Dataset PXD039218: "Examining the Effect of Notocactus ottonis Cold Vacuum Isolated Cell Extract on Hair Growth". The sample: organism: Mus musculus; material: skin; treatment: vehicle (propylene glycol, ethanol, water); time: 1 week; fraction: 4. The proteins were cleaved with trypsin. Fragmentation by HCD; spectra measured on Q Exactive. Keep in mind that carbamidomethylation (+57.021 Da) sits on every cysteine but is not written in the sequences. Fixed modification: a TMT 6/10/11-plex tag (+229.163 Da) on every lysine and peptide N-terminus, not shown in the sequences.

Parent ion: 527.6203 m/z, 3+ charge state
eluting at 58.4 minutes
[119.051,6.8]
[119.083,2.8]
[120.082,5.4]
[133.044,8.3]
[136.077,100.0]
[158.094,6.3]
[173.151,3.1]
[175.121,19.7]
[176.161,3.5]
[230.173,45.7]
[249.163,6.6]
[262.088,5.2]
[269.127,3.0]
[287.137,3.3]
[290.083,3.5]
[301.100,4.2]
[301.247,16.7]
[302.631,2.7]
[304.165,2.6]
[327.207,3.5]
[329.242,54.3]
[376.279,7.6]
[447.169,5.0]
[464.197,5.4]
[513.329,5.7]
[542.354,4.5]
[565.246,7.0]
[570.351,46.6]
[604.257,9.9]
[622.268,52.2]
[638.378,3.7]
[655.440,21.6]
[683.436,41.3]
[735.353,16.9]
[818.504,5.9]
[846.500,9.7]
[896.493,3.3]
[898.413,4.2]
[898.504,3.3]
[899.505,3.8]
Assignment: VPSGLYLGTCER (firm, 99%)
Formula: C66[13C]4H114N17[15N]O21S
Calculated mass: 1579.8231 Da
Mass error: +10.1 ppm
Cleavages seen: 10 of 11
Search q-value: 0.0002
Measured neutral mass: 1579.839 Da
Order not fixed by the main ion series: P2-S3
Peak annotations:
mz,ion
133.044,imm(C(cam))
136.077,imm(Y)
158.094,y1-NH3
175.121,y1
230.173,tag ion
262.088,TC internal
287.137,y2-NH3
290.083,CE internal
301.247,a1
302.631,y5-H2O 2+
304.165,y2
329.242,b1
447.169,y3-NH3
464.197,y3
513.329,b3
542.354,a4
565.246,y4
570.351,b4
604.257,y5-H2O
622.268,y5
655.440,a5
683.436,b5
735.353,y6
818.504,a6
846.500,b6
898.413,y7